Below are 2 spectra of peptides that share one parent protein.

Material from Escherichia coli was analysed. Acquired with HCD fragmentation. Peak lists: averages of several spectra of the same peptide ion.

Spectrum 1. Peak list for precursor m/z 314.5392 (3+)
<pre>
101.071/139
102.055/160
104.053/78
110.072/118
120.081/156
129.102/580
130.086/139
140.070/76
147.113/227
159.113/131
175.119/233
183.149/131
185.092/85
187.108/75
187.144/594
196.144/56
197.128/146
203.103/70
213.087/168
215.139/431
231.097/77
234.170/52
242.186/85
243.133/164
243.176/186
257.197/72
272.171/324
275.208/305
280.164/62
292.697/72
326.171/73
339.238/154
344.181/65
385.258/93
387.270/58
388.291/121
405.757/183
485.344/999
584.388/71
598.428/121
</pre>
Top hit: LETLPLKK, 0.99
Ions assigned: 102.06 Imm-E, 129.10 y1-H2O, 130.09 y1-NH3, 147.11 y1, 203.10 int. ET-CO, 213.09 int. ET-H2O, 215.14 a2, 231.10 int. ET, 242.19 int. LK, 243.13 b2, 243.18 y4 2+, 257.20 y2-H2O, 275.21 y2, 326.17 b3-H2O, 339.24 int. PLK, 344.18 b3, 388.29 y3, 405.76 y7-H2O 2+, 485.34 y4, 598.43 y5

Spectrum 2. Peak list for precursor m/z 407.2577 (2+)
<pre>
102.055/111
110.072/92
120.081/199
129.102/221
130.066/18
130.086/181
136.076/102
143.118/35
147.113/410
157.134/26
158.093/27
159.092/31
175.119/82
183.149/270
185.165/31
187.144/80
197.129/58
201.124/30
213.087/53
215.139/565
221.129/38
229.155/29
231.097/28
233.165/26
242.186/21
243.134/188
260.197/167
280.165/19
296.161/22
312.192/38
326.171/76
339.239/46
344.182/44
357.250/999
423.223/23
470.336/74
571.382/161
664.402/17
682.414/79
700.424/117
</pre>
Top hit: LETLPLK, 0.99
Ions assigned: 102.06 Imm-E, 129.10 y1-H2O, 130.09 y1-NH3, 147.11 y1, 213.09 int. ET-H2O, 215.14 a2, 231.10 int. ET, 242.19 y2-H2O, 243.13 b2, 260.20 y2, 312.19 int. TLP, 326.17 b3-H2O, 339.24 y3-H2O, 344.18 b3, 357.25 y3, 470.34 y4, 571.38 y5, 682.41 y6-H2O, 700.42 y6

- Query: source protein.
  Periplasmic beta-glucosidase (bglX, P33363).

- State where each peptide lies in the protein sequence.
  LETLPLK (402-408), LETLPLKK (402-409).

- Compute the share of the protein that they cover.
  That is 8 of 765 residues, so 1%.